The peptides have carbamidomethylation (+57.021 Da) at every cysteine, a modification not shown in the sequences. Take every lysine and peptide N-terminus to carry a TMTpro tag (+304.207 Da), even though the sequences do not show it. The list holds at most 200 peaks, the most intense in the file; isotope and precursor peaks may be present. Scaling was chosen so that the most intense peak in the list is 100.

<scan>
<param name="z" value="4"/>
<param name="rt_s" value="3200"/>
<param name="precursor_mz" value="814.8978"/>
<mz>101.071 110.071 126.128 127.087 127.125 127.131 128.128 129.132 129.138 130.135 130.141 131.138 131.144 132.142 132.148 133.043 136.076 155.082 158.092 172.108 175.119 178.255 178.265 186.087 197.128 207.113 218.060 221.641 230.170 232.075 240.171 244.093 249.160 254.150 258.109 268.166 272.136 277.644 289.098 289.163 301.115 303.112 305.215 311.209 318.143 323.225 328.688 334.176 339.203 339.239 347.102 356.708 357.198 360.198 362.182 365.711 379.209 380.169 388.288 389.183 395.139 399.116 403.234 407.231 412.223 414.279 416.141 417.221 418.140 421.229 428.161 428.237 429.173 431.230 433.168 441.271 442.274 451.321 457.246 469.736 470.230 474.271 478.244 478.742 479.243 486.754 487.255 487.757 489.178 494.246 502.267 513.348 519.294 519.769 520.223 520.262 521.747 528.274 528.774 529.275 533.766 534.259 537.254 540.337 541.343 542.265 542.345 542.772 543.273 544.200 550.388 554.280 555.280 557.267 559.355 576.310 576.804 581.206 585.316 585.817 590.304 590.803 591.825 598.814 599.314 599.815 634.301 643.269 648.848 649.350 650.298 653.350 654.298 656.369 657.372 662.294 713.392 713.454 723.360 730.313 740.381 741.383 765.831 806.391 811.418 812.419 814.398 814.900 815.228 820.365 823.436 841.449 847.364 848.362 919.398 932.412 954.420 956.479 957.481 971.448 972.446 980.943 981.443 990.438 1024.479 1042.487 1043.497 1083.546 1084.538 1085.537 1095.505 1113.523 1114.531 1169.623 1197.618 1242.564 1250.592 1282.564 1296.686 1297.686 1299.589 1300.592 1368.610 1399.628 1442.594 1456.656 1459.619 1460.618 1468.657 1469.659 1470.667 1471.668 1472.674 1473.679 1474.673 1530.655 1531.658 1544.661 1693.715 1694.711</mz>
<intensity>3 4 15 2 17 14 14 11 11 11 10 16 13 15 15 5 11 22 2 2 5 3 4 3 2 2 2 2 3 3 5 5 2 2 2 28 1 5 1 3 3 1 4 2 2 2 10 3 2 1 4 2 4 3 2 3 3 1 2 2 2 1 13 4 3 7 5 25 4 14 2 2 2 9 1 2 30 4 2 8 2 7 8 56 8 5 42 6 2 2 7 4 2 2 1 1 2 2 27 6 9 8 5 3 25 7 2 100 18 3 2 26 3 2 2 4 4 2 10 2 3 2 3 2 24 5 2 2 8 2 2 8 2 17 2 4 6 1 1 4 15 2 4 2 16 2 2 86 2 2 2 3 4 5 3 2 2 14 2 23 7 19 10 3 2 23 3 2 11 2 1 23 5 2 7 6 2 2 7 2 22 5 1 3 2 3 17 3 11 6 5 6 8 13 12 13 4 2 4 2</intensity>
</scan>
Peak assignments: y1 175.119, y2 289.163, y3 360.198, y4 417.221, y5 554.280, y5++ 277.644, y6 653.350, y7 740.381, y8 811.418, y9 971.448, y10 1042.487, y10++ 521.747, y11 1113.523, y11++ 557.267, y12 1242.564, y13 1299.589, y13++ 650.298, y14 1459.619, y14++ 730.313, y15 1530.655, y15++ 765.831, y16 1693.715, y16++ 847.364, y18++ 932.412, y19++ 980.943, y19+++ 654.298, b1 442.274, b1++ 221.641, b2 541.343, b3 656.369, b3++ 328.688, b4 713.392, b4++ 357.198, b5 841.449, b5++ 421.229, b6 956.479, b6++ 478.742, b7 1084.538, b7++ 542.772, b8 1197.618, b8++ 599.314, b9 1296.686, b9++ 648.848, y1-NH3 158.092, y2-NH3 272.136, y5-NH3 537.254, y7-NH3 723.360, y7-NH3++ 362.182, y9-NH3 954.420, y10-H2O 1024.479, y11-H2O 1095.505, y13-NH3 1282.564, y14-NH3 1442.594, y27-NH3++ 1399.628, b5-H2O 823.436, b5-H2O++ 412.223, b6-H2O++ 469.736, b6-NH3++ 470.230, b7-H2O++ 533.766, b7-NH3++ 534.259, b8-H2O++ 590.304, b21-NH3++ 1250.592, a1 414.279, a2 513.348, a8 1169.623, precursor++++ 814.900, PG-CO internal 127.087, PG internal 155.082, GQ internal 186.087, VP internal 197.128, CG internal 218.060, AC internal 232.075, QD internal 244.093, VPG internal 254.150, GEA internal 258.109, PGL internal 268.166, ACG internal 289.098, N(+0.98)GQ internal 301.115, AAC internal 303.112, GLY internal 334.176, CGE internal 347.102, HGAN internal 380.169, YAC internal 395.139, N(+0.98)GQD internal 416.141, ACGE internal 418.140, GQDQ internal 429.173, PGLY internal 431.230, PGLYA internal 502.267, PGLYAC internal 662.294, immonium Q 101.071, immonium H 110.071, immonium C(cam) 133.043, immonium Y 136.076, intact tag 305.215, reporter ion 126.128, reporter ion 127.125, reporter ion 127.131, reporter ion 128.128, reporter ion 129.132, reporter ion 129.138, reporter ion 130.135, reporter ion 130.141, reporter ion 131.138, reporter ion 131.144, reporter ion 132.142, reporter ion 132.148, b6++ isotope 479.243, b2 isotope 542.345, b7++ isotope 543.273, y5 isotope 555.280, b8-H2O++ isotope 590.803, b8++ isotope 599.815, b9++ isotope 649.350, b3 isotope 657.372, y7 isotope 741.383, y8 isotope 812.419, b6 isotope 957.481, y9 isotope 972.446, y19++ isotope 981.443, y10 isotope 1043.497, b7 isotope 1085.537, y11 isotope 1114.531, b9 isotope 1297.686, y13 isotope 1300.592, y14 isotope 1460.618, y15 isotope 1531.658, y16 isotope 1694.711
Ranked matches:
- HVN(+0.98)GQDQIVPGLYACGEAACASVHGANR: 0.99
Molecular formula: C130[13C]7H215N41[15N]2O45S2
Precursor mass error: +4.5 ppm
Matched intensity: 78%
Protein match: Succinate dehydrogenase [ubiquinone] flavoprotein subunit, mitochondrial (Sdha, Q8K2B3)
Residues: 424-451
Species: Mus musculus

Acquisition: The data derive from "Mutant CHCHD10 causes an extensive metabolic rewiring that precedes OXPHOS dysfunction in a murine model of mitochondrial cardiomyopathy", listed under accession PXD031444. Taxon: Mus musculus. Sample details: material: heart. The proteins had been digested by trypsin. Fragment spectra were generated by HCD and measured on Orbitrap Fusion Lumos.